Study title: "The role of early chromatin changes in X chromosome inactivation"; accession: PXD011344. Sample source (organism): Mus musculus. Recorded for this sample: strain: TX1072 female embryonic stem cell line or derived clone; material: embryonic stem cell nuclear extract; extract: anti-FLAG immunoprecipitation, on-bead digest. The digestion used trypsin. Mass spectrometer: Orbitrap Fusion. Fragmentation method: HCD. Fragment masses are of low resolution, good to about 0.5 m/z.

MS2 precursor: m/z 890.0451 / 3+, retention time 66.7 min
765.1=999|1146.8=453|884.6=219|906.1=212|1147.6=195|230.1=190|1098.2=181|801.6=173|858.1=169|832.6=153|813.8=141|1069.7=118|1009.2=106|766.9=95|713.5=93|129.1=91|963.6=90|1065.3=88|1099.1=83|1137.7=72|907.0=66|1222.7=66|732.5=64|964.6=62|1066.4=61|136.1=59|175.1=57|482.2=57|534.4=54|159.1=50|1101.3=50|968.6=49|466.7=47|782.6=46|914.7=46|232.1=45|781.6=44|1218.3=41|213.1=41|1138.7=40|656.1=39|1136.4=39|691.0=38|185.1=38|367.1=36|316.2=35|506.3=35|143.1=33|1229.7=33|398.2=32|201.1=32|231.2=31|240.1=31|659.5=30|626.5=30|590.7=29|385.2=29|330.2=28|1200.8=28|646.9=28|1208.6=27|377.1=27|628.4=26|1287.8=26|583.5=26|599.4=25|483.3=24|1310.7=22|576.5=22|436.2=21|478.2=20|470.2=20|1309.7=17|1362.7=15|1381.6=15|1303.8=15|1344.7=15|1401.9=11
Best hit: DNFPGPDDFGPEEGFDASDEAARGR, 99%
Formula: C113H158N32O44
Precursor mass error: +0.9 ppm
Protein: pre-mRNA 3' end processing protein WDR33 (Wdr33, Q8K4P0)
Location: 1115-1139
Protein's organism: Mus musculus
Precursor neutral mass: 2667.113 Da
Fragment matches: 175.1 (y1), 213.1 (b2-NH3), 230.1 (b2), 232.1 (y2), 330.2 (y6^2), 377.1 (b3), 626.5 (y12^2), 628.4 (b6), 659.5 (y6), 691.0 (y13^2), 713.5 (y20^3), 765.1 (y22^3), 813.8 (y23^3), 832.6 (y16^2), 858.1 (b8), 906.1 (y17^2), 963.6 (y18^2), 1069.7 (y20^2), 1098.2 (y21^2), 1146.8 (y22^2)